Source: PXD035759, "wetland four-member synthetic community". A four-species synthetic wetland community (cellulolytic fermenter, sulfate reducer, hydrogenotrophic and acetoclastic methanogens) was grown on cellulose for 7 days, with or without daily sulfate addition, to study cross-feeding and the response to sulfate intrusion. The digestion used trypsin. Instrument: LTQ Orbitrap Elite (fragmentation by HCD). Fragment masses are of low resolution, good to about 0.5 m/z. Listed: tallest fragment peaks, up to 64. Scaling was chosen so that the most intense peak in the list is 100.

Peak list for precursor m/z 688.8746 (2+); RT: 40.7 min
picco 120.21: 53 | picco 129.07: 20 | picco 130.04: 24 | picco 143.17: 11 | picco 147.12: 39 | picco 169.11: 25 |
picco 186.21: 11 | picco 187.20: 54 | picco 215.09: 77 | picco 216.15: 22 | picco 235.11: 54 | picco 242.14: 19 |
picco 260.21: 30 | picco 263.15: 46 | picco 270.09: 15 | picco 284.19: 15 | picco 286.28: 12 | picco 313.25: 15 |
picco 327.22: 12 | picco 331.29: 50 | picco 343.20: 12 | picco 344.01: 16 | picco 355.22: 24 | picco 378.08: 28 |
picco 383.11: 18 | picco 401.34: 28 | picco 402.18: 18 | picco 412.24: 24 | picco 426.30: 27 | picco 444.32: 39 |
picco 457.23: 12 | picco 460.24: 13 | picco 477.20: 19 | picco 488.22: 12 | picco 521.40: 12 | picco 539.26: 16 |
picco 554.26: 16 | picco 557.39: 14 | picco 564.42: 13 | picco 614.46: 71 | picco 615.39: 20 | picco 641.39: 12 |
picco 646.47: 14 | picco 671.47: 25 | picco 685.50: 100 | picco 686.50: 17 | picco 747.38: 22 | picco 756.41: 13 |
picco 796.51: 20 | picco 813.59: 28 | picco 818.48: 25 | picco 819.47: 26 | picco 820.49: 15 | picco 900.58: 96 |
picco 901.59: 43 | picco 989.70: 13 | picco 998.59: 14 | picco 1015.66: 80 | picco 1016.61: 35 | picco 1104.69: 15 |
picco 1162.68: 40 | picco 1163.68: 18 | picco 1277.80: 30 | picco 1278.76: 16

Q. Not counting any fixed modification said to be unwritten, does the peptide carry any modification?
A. The answer is no.

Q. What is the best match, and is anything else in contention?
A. VDFDSQAGIIAIK
How sure: 0.99

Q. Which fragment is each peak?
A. 120.21 immonium F, 129.07 y1-H2O, 147.12 y1, 187.20 a2, 215.09 b2, 242.14 y2-H2O, 260.21 y2, 313.25 y3-H2O, 331.29 y3, 343.20 y7²⁺, 426.30 y4-H2O, 444.32 y4, 477.20 b4, 557.39 y5, 614.46 y6, 615.39 y6+i, 685.50 y7, 686.50 y7+i, 796.51 y8-NH3, 813.59 y8, 900.58 y9, 901.59 y9+i, 998.59 y10-NH3, 1015.66 y10, 1016.61 y10+i, 1162.68 y11, 1163.68 y11+i, 1277.80 y12, 1278.76 y12+i

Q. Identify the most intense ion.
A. m/z 685.50 is y7: the last 7 residues (AGIIAIK), charge 1+.

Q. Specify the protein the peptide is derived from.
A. S-layer domain protein (Ccel_1376, B8I1D2, Ruminiclostridium cellulolyticum), residues 267 to 279.

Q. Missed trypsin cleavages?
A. Zero missed sites.

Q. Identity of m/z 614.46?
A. m/z 614.46 represents y6, namely the last 6 residues (GIIAIK), charge 1+.